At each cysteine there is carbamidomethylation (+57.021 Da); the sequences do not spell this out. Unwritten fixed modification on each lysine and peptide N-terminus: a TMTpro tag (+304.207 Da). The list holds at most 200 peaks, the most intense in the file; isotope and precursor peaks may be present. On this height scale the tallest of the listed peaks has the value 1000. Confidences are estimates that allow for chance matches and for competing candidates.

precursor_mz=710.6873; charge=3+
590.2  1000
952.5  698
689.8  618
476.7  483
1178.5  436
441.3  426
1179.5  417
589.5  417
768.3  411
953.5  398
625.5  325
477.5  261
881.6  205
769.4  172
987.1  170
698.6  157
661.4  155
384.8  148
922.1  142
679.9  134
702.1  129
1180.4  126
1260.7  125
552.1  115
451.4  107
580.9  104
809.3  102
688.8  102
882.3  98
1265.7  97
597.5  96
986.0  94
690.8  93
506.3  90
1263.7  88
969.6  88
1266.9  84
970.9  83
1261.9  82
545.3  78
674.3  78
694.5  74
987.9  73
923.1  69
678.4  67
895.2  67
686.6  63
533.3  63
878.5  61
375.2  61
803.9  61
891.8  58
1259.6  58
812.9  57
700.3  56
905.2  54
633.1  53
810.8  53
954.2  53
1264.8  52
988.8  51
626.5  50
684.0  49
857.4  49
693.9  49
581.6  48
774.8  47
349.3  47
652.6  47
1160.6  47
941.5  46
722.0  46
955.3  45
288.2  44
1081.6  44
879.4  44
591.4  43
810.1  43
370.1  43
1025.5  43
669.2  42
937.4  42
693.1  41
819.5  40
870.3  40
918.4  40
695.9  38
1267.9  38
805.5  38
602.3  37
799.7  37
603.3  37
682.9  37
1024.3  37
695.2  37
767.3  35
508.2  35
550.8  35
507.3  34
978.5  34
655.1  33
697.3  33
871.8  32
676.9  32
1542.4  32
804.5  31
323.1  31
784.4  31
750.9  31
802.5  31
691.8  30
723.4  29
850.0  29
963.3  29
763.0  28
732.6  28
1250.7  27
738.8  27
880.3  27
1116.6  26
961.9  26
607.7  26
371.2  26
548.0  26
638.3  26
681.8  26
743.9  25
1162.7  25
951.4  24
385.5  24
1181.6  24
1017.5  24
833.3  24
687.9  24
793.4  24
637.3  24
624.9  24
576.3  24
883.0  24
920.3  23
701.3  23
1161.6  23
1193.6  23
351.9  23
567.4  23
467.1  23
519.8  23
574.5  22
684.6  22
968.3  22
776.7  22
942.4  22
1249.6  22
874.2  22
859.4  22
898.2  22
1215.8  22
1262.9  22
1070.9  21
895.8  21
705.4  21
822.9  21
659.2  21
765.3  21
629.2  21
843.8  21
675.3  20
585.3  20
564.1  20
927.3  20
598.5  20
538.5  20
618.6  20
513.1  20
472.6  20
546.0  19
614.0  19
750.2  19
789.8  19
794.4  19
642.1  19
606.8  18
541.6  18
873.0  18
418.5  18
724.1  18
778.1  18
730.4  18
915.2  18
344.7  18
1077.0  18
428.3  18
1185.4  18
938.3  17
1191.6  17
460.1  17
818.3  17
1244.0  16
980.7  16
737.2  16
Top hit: GGDYALAPGSQSSEMSLR
Chance of being right: 0.99
Runners-up: none close
Modifications: only the fixed ones; Elemental formula: C83[13C]7H145N23[15N]2O32S; Mass error: +0.8 ppm; Bond coverage: 9 of 17; Measured neutral mass: 2129.040 Da; Residues whose order the peaks leave open: G1-Y4, P8-S10, S12-E14, L17-R18
Fragment matches: 288.2 y2+ | 375.2 y3+ | 384.8 b5++ | 476.7 b7++ | 506.3 y4+ | 507.3 y4+ iso1 | 580.9 y11-H2O++ | 590.2 y11++ | 597.5 b10++ | 625.5 y12++ | 661.4 b11++ | 697.3 b4+ | 768.3 b5+ | 769.4 b5+ iso1 | 809.3 y7+ | 810.1 y7+ iso1 | 881.6 b6+ | 922.1 b16++ | 937.4 y8+ | 938.3 y8+ iso1 | 952.5 b7+ | 953.5 b7+ iso1 | 969.6 b17-H2O++ | 1178.5 y11+ | 1193.6 b10+ | 1249.6 y12+

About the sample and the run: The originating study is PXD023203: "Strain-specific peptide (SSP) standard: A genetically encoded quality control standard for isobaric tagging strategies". organism=Mus musculus. Conditions of this sample: material: liver; mixed channels: liver from 8 mouse strains (129S1/SvImJ, A/J, C57BL/6J, CAST/EiJ, NOD/ShiLtJ, NZO/HlLtJ, PWK/PhJ, WSB/EiJ). The digest was prepared with trypsin. Fragmentation: CID; instrument: Orbitrap Eclipse. Fragment masses are of low resolution, good to about 0.5 m/z.